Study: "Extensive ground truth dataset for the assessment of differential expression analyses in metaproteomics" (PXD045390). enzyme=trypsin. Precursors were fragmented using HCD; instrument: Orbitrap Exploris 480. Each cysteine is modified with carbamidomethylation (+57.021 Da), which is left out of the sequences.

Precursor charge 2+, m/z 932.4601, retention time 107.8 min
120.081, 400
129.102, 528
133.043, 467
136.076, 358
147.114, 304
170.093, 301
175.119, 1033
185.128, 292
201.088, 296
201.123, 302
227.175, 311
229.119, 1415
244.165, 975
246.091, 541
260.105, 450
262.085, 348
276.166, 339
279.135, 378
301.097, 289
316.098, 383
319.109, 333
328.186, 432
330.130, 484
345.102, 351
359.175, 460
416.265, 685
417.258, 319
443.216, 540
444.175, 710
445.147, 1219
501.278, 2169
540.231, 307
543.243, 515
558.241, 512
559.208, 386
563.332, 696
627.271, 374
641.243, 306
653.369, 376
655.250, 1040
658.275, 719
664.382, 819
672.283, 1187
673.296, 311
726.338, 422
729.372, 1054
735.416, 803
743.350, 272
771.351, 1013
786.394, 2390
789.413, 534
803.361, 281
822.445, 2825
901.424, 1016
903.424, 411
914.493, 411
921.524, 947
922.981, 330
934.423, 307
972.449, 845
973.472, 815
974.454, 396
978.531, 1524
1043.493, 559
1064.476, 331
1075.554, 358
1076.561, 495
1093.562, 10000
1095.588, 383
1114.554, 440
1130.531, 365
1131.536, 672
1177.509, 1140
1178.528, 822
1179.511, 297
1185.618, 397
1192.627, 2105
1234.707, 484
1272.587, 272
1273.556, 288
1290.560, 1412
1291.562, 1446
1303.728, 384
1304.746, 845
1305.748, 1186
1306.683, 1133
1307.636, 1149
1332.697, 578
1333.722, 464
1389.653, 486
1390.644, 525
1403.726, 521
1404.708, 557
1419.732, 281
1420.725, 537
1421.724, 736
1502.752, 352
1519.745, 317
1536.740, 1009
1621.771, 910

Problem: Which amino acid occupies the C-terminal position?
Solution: R = arginine.

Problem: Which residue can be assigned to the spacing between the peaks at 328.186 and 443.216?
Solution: Observed difference: 115.030. Matching residue: aspartate (D). Residue mass: 115.027.

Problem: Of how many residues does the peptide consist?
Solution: Residues: 18.

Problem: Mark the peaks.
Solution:
* 175.119 = y1 +R
* 416.265 = y4 +GAL
* 563.332 = y5 +F
* 664.382 = y6 +T
* 735.416 = y7 +A
* 822.445 = y8 +S
* 921.524 = y9 +V
* 978.531 = y10 +G
* 1093.562 = y11 +N[+0.9840]
* 1192.627 = y12 +V
* 1306.683 = y13 +N
* 1421.724 = y14 +D
* 1536.740 = y15 +D
* 229.119 = b2 +ID
* 328.186 = b3 +V
* 443.216 = b4 +D
* 558.241 = b5 +D
* 672.283 = b6 +N
* 771.351 = b7 +V
* 1075.554 = y11-H2O
* 540.231 = b5-H2O
* 655.250 = b6-NH3
* 201.123 = a2
* 185.128 = internal AL
* 330.130 = internal DVD
* 345.102 = internal DDN
* 444.175 = internal VDDN
* 120.081 = imm F

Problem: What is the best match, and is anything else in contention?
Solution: IDVDDNVN[+0.9840]GVSATFGALR
Match confidence: 99%

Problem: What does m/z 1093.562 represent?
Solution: You are looking at y11 at m/z 1093.562, which corresponds to the last 11 residues (NGVSATFGALR), charge 1+.

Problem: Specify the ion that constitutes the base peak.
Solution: The ion at m/z 1093.562 is y11, corresponding to the last 11 residues (NGVSATFGALR), charge 1+.